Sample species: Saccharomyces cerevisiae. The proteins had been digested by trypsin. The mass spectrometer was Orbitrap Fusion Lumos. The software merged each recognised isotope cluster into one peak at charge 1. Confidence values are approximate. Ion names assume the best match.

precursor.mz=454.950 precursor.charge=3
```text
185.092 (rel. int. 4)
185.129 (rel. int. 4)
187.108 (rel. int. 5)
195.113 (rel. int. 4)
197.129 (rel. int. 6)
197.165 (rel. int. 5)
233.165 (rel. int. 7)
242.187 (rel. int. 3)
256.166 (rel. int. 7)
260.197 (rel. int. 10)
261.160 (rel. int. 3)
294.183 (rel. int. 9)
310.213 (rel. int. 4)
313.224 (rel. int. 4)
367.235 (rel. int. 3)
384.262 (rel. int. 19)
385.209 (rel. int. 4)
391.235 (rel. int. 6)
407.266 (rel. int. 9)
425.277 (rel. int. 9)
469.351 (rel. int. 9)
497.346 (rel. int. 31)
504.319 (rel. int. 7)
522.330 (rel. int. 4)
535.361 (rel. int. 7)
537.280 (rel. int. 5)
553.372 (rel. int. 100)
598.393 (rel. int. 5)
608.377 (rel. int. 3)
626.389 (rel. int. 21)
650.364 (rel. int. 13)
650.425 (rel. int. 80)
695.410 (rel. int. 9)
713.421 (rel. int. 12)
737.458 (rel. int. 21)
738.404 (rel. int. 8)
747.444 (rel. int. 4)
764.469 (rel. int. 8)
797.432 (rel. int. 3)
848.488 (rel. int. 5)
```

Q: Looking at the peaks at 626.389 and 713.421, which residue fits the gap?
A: A difference of 87.032 is observed; it matches serine (S), residue mass 87.032.

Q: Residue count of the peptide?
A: 13 amino acid residues.

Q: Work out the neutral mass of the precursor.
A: (m/z − 1.00728) × 3 = 1361.828 Da.

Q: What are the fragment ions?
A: 260.197 y2, 553.372 y5, 650.425 y6, 737.458 y7, 242.187 b2, 313.224 b3, 384.262 b4, 497.346 b5, 626.389 b6, 713.421 b7, 848.488 y8-H2O, 367.235 b4-NH3, 608.377 b6-H2O, 695.410 b7-H2O, 469.351 a5, 598.393 a6, 185.092 int. SP, 185.129 int. LA, 195.113 int. PP, 197.129 int. PV, 256.166 int. LAA, 294.183 int. PPV, 310.213 int. PVL, 385.209 int. AALE, 391.235 int. PPPV, 407.266 int. PPVL, 504.319 int. PPPVL

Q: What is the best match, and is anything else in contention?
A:
1. KLAALESPPPVLK (firm)

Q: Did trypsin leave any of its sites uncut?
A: 1 found, after K1.

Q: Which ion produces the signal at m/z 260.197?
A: The ion at m/z 260.197 is y2, corresponding to the last 2 residues (LK), charge 1+.

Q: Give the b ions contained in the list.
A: b2, b3, b4, b5, b6 and b7.

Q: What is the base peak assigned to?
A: The peak at m/z 553.372 comes from y5, that is, the last 5 residues (PPVLK), charge 1+.